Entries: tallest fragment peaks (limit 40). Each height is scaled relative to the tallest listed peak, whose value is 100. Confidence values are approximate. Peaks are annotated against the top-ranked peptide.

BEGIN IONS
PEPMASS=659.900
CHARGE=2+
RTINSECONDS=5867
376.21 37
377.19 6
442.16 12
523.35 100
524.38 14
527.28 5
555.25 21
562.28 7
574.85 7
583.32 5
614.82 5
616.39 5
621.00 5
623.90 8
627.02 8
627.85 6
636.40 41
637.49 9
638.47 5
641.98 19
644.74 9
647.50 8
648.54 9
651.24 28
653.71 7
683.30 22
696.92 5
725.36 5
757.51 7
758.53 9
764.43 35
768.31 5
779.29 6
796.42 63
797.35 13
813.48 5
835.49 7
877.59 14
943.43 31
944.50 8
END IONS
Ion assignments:
y2	523.35
b8	796.42
y3	636.40
y1	376.21
y4	764.43
b9	943.43
b7	683.30
b6	555.25
y2 M+1	524.38
y5	877.59
b8 M+1	797.35
b5	442.16
y3 M+1	637.49
b9 M+1	944.50
y8++	574.85
y1 M+1	377.19
b8-NH3	779.29
a6	527.28
Possible sequences: {"VAEAALQIFK(tmt)": "almost certain, 99%"}
Explained intensity: 71%
Cleavages seen: 6 of 9
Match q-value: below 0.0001
From protein: Sister chromatid cohesion protein PDS5 homolog B (PDS5B, Q9NTI5)
Position in protein: 684-693
Protein's organism: Homo sapiens
Neutral mass: 1317.785 Da

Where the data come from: Organism of origin: Homo sapiens. Sample details: strain: SH-SY5Y; material: cell lysate; extract: streptavidin enrichment of probe-labelled proteins. Digestion: trypsin. Recorded with CID fragmentation (instrument: Orbitrap Fusion Lumos). Fragment masses are of low resolution, good to about 0.5 m/z.